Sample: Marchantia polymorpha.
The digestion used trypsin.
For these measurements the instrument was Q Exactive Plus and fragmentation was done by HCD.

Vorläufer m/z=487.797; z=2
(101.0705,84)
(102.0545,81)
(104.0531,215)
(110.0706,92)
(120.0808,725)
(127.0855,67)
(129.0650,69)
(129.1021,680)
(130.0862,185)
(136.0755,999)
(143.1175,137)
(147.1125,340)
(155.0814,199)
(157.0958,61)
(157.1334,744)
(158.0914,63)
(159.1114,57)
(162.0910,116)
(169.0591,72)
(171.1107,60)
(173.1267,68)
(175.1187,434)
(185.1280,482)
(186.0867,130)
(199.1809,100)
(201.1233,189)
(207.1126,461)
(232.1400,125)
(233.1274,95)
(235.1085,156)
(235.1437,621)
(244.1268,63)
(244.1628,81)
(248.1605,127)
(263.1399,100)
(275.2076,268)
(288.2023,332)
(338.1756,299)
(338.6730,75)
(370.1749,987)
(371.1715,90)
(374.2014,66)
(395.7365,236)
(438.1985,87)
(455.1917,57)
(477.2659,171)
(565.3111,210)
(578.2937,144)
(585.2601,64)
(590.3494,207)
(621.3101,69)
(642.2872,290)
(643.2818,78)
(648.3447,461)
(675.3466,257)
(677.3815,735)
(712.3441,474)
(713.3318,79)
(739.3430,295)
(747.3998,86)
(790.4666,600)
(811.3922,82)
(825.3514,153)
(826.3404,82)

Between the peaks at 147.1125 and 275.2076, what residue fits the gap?
A gap of 128.0951 fits lysine (K), residue mass 128.0950.

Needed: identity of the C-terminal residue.
K, lysine.

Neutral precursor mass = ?
Using (m/z − 1.00728) × 2, the mass is 973.579 Da.

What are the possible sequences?
ALISLSDKK
Posterior probability: 99%

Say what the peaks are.
129.10 [y1-H2O]; 130.09 [y1-NH3]; 147.11 [y1]; 157.13 [a2]; 185.13 [b2]; 275.21 [y2]; 395.74 [y7^2]; 477.27 [y4]; 590.35 [y5]; 677.38 [y6]; 790.47 [y7]

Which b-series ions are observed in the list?
b2.